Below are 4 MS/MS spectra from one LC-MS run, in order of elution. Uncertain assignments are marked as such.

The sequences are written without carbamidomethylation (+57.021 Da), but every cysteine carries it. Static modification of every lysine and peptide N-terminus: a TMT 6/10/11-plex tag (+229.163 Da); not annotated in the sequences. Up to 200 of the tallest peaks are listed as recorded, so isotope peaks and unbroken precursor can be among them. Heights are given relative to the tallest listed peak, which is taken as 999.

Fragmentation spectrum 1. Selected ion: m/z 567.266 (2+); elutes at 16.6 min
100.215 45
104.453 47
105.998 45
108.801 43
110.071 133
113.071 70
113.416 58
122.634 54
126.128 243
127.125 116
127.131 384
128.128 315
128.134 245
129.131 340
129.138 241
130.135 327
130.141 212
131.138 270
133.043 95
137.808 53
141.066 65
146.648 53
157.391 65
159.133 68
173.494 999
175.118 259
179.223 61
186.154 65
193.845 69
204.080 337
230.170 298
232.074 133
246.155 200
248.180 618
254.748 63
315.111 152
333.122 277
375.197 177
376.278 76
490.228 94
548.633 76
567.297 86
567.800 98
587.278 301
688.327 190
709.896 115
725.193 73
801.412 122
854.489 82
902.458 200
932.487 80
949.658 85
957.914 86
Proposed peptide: unknown

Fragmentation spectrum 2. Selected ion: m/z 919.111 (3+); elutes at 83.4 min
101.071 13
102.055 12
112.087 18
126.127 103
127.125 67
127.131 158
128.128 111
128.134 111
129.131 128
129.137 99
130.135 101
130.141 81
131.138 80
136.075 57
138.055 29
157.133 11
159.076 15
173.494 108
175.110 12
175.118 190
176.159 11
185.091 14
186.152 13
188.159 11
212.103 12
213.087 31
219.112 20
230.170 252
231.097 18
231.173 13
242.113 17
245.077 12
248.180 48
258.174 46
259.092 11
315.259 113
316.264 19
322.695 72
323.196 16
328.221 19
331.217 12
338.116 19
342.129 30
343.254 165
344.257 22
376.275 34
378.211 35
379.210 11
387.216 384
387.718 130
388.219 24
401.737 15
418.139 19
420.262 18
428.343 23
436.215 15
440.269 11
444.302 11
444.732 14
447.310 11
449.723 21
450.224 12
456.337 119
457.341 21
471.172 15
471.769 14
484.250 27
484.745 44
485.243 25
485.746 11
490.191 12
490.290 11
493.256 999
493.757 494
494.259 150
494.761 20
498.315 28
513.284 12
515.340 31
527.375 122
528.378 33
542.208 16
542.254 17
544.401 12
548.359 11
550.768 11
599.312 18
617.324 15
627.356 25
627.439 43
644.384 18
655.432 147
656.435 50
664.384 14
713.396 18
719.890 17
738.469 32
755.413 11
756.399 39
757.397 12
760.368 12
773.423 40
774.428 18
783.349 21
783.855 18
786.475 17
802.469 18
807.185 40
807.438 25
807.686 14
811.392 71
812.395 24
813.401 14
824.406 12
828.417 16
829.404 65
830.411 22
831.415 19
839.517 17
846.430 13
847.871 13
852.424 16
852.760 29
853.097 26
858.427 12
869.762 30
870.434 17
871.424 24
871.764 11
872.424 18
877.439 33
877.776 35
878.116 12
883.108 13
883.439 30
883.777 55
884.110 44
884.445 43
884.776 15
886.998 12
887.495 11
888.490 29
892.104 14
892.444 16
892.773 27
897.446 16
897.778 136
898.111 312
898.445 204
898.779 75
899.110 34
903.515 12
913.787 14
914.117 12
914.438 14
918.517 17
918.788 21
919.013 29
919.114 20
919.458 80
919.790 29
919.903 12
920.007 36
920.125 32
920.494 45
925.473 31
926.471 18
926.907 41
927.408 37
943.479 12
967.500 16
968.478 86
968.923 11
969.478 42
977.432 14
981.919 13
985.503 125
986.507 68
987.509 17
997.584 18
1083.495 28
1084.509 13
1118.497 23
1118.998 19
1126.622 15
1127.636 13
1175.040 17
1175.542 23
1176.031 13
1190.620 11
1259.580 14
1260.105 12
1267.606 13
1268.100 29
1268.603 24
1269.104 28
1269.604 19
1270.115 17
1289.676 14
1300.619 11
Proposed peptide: no confident match

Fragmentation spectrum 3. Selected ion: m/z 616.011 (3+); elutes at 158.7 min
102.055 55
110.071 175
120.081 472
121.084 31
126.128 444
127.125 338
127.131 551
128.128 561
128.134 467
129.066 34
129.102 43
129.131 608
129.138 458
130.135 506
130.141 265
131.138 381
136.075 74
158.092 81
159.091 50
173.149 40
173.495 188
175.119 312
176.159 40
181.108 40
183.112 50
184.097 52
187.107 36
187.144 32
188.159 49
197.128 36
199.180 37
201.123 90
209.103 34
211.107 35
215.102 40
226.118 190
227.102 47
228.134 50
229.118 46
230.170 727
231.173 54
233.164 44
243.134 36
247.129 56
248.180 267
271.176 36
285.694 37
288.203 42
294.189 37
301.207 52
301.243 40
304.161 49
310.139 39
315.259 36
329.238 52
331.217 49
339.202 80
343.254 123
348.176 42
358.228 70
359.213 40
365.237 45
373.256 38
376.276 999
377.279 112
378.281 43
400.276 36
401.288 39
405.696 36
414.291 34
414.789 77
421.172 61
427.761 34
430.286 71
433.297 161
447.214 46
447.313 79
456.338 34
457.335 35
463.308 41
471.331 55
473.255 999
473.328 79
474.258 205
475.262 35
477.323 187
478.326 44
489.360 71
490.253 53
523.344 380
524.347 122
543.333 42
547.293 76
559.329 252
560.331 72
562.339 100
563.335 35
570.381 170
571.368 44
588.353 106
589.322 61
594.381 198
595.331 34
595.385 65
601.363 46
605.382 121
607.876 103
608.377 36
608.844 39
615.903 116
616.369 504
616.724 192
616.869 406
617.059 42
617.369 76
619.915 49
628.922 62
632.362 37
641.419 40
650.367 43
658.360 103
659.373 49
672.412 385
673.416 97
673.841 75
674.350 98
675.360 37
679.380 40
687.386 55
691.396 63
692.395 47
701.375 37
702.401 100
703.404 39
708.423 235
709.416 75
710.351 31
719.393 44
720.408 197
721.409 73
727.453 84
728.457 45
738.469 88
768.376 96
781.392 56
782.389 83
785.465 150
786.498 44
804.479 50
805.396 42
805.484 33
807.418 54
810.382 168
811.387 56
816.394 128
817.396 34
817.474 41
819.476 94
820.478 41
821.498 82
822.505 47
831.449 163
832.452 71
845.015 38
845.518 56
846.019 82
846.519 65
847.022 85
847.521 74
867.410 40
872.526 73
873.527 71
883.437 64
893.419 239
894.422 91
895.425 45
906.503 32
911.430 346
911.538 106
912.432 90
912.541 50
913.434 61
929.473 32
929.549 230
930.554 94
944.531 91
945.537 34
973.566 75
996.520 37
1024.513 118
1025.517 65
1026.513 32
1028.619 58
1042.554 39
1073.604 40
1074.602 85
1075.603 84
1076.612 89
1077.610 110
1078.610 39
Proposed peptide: unknown
Part of the spectrum fits: TVELLSGVVDQTK (3+, m/z 616.37): 376.276 = y1, 430.286 = b2, 477.323 = y2, 559.329 = b3, 605.382 = y3, 672.412 = b4, 720.408 = y4, 819.476 = y5, 872.526 = b6, 929.549 = b7, 1028.619 = b8

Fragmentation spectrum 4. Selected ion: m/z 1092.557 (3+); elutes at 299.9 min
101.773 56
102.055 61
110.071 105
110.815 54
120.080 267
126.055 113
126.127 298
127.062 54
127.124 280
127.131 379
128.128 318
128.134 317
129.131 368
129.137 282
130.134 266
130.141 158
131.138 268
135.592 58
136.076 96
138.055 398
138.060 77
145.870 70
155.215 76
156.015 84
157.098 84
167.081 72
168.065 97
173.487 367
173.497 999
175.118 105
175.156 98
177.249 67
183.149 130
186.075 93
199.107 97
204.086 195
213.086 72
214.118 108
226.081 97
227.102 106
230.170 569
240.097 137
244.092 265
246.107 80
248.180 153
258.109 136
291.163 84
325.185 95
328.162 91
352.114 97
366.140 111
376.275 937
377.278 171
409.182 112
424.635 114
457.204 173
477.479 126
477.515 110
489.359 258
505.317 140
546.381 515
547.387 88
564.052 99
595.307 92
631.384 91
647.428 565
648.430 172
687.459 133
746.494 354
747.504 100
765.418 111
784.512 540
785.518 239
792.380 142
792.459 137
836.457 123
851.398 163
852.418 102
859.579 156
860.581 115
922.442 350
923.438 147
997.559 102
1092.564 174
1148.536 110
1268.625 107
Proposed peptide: no reliable match

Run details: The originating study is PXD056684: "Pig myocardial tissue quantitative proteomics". The sample is from Sus scrofa domesticus. Experimental condition: strain: Large White; material: myocardial tissue. The peptides result from digestion with trypsin. Instrument: Orbitrap Fusion (fragmentation by HCD).